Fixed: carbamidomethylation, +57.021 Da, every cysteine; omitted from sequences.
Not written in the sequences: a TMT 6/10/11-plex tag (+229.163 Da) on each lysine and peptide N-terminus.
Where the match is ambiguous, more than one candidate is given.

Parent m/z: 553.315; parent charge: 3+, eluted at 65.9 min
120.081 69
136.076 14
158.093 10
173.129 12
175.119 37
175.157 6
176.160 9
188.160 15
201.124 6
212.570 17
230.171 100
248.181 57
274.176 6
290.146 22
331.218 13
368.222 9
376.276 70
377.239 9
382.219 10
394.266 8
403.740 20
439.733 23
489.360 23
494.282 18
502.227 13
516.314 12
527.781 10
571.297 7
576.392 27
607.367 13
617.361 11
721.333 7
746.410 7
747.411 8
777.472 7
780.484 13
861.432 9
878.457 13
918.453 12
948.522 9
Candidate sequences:
* FRTEDGFSLK - 99%
PTMs: only the fixed ones; Calculated mass: 1656.9241 Da; Bonds covered: 6 of 9; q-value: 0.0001; From protein: Antithrombin-III (Serpinc1, P32261); Location: 356-365; Observed mass: 1656.923 Da; Stretches of unproven order: R2-E4, G6-F7
Annotation: 376.28 -> y1; 489.36 -> y2; 576.39 -> y3; 780.48 -> y5; 377.24 -> b1; 382.22 -> b4++; 878.46 -> b5; 439.73 -> b5++; 516.31 -> b2-NH3; 617.36 -> b3-NH3; 746.41 -> b4-NH3; 861.43 -> b5-NH3; 918.45 -> b6-NH3; 173.13 -> int SL-CO; 201.12 -> int SL; 502.23 -> int RTED; 120.08 -> immonium F; 230.17 -> intact tag

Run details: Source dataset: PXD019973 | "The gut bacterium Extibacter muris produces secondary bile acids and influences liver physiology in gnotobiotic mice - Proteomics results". The sample was prepared from Mus musculus. Recorded for this sample: material: liver. Cleavage enzyme: trypsin. Note that the instrument was Q Exactive HF.